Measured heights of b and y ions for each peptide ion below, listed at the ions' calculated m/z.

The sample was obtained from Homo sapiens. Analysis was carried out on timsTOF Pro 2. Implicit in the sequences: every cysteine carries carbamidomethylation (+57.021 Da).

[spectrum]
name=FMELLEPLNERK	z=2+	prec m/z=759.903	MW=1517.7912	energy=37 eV
m/z        rel. int.  Annotation
================================
279.1162   377        b2
303.2139   817        y2
408.1588   547        b3
521.2429   560        b4
546.2994   472        y4
634.3269   415        b5
659.3835   377        y5
756.4363   1000       y6
763.3695   553        b6
885.4789   780        y7
998.5629   749        y8
1087.5492  69         b9
1111.6470  459        y9
1216.5918  145        b10
1240.6896  333        y10
1372.6930  151        b11

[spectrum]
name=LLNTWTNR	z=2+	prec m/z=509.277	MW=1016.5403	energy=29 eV
m/z        rel. int.  Annotation
================================
289.1619   128        y2
341.2183   235        b3
390.2096   316        y3
442.2660   188        b4
576.2889   293        y4
628.3453   128        b5
677.3365   339        y5
729.3930   78         b6
791.3795   1000       y6
904.4636   270        y7

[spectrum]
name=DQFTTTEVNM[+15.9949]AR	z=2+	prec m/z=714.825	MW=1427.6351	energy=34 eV
m/z        rel. int.  Annotation
================================
244.0928   655        b2
391.1612   593        b3
393.1915   496        y3
492.2089   708        b4
507.2344   903        y4
593.2566   398        b5
606.3028   540        y5
735.3454   920        y6
823.3469   628        b7
836.3931   982        y7
922.4153   504        b8
937.4407   858        y8
1036.4581  265        b9
1038.4884  1000       y9
1183.4935  354        b10
1185.5569  566        y10
1254.5306  460        b11

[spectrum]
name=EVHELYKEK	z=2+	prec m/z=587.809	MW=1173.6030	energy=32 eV
m/z        rel. int.  Annotation
================================
276.1554   766        y2
366.1772   418        b3
404.2504   595        y3
495.2198   525        b4
567.3137   513        y4
608.3038   386        b5
680.3978   240        y5
771.3672   386        b6
809.4404   1000       y6
899.4622   240        b7
946.4993   405        y7
1028.5048  76         b8

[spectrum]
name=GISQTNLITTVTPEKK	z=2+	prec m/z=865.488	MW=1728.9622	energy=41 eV
m/z        rel. int.  Annotation
================================
275.2078   1000       y2
487.2511   233        b5
501.3031   822        y4
602.3508   855        y5
701.4192   645        y6
714.3781   333        b7
802.4669   233        y7
827.4622   722        b8
903.5146   611        y8
928.5098   700        b9
1016.5986  745        y9
1029.5575  589        b10
1128.6260  611        b11
1129.6827  745        y10
1229.6736  489        b12
1243.7256  400        y11
1344.7733  578        y12

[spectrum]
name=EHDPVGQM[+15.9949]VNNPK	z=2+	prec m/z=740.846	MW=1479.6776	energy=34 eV
m/z        rel. int.  Annotation
================================
267.1088   1000       b2
382.1357   533        b3
472.2514   889        y4
903.4353   267        y8
1099.5564  956        y10
1214.5834  556        y11

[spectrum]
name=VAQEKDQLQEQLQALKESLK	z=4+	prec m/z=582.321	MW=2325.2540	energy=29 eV
m/z        rel. int.  Annotation
================================
299.1714   313        b3
336.1716   211        b6++
394.7475   449        y7++
428.2140   388        b4
456.7429   422        b8++
458.7767   361        y8++
476.2715   564        y4
520.7722   673        b9++
556.3090   286        b5
579.3481   510        y10++
604.3665   354        y5
643.8694   136        y11++
649.3228   320        b11++
671.3359   82         b6
705.8648   156        b12++
707.8986   585        y12++
717.4505   252        y6
764.4407   259        y13++
788.4876   347        y7
799.3945   1000       b7
805.4127   326        b14++
885.9835   844        y15++
912.4785   381        b8
916.5462   524        y8
950.0309   367        y16++
1014.5522  367        y17++
1029.6302  299        y9
1157.6888  531        y10
1169.5797  150        b10

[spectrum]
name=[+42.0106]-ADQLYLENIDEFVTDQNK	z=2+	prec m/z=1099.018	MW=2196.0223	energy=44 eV
m/z        rel. int.  Annotation
================================
357.1405   396        b3
389.2143   181        y3
470.2245   1000       b4
504.2412   431        y4
605.2889   569        y5
633.2878   396        b5
704.3574   382        y6
746.3719   562        b6
851.4258   507        y7
875.4146   229        b7
980.4683   174        y8
1095.4952  451        y9
1102.5415  160        b9
1208.5793  257        y10
1322.6223  76         y11
1346.6111  299        b11
1564.7489  271        y13

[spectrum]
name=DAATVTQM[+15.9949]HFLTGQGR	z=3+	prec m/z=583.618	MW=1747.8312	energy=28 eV
m/z        rel. int.  Annotation
================================
359.1561   612        b4
417.2205   449        y4
518.2681   235        y5
646.3142   765        y11++
695.8484   694        y12++
746.3723   969        y13++
781.8908   663        y14++
834.3662   306        b8
915.4796   1000       y8
1291.6212  612        y11

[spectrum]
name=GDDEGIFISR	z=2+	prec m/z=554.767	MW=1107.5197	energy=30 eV
m/z        rel. int.  Annotation
================================
262.1510   468        y2
288.0826   1000       b3
375.2350   532        y3
417.1252   266        b4
474.1467   774        b5
522.3035   968        y4
587.2308   177        b6
635.3875   791        y5
692.4090   524        y6
821.4516   524        y7
936.4785   218        y8

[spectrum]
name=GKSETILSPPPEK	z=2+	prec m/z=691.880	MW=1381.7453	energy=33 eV
m/z        rel. int.  Annotation
================================
373.2082   335        y3
402.1983   397        b4
470.2609   497        y4
567.3137   1000       y5
616.3301   342        b6
654.3457   603        y6
729.4141   261        b7
767.4298   397        y7
816.4462   391        b8
880.5139   75         y8
913.4989   466        b9
981.5615   460        y9
1010.5517  130        b10
1110.6041  354        y10
1197.6361  397        y11

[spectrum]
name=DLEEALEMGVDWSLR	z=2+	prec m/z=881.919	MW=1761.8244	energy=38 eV
m/z        rel. int.  Annotation
================================
358.1609   1000       b3
487.2035   454        b4
558.2406   742        b5
561.3143   660        y4
671.3246   309        b6
676.3413   649        y5
775.4097   917        y6
800.3672   433        b7
832.4312   598        y7
931.4077   258        b8
963.4717   536        y8
988.4292   361        b9
1087.4976  247        b10
1092.5143  516        y9
1205.5983  423        y10
1276.6354  299        y11
1405.6780  536        y12

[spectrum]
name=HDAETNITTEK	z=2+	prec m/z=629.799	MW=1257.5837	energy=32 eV
m/z        rel. int.  Annotation
================================
253.0931   154        b2
324.1302   470        b3
377.2031   604        y3
453.1729   429        b4
478.2508   503        y4
554.2205   557        b5
591.3348   342        y5
668.2634   1000       b6
705.3777   436        y6
781.3475   74         b7
806.4254   731        y7
882.3952   463        b8
935.4680   309        y8
983.4429   74         b9
1006.5051  785        y9
1112.4855  396        b10
1121.5321  302        y10